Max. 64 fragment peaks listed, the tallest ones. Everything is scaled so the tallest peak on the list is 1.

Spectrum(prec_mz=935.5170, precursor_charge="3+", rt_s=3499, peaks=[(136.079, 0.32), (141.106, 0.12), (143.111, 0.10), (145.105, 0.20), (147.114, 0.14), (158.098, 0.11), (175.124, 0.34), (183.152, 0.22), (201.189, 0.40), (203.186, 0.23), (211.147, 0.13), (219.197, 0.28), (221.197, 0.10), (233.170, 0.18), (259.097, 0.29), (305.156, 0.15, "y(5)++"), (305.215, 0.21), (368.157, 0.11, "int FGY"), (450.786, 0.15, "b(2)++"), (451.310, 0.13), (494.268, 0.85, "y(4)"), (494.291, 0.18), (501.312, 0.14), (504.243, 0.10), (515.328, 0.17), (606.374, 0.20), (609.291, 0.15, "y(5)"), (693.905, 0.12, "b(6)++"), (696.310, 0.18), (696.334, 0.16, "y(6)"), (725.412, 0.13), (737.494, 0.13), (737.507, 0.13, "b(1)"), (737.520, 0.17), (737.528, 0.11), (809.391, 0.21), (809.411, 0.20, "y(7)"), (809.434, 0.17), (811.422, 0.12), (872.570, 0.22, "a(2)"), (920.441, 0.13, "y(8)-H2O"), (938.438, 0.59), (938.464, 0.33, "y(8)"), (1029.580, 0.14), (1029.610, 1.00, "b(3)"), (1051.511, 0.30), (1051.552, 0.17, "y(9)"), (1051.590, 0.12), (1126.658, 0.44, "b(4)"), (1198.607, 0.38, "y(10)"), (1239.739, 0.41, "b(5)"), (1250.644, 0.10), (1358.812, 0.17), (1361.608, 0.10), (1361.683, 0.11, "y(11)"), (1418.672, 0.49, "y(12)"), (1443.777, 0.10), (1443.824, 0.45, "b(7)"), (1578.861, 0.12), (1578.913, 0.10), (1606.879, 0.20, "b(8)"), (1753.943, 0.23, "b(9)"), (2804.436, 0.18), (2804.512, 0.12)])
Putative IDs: {"[iTRAQ8plex]-K[iTRAQ8plex]YEPLFGYFIELSDTAFR": "confident"}
Modifications: an iTRAQ 8-plex tag on the N-terminus and an iTRAQ 8-plex tag on K1 | Formula: C120[13C]14H198N28[15N]2O35 | Theoretical neutral mass: 2803.5046 Da | Precursor mass error: +8.7 ppm | Bonds covered: 14 of 17 | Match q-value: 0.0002

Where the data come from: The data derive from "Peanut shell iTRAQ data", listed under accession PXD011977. The sample analysed here came from Arachis hypogaea. Conditions of this sample: run type: fraction series; material: shell; extract: high-pH reversed-phase peptide fraction; itraq channels: mixed treatment conditions. The digesting enzyme was trypsin. Source instrument: TripleTOF 5600.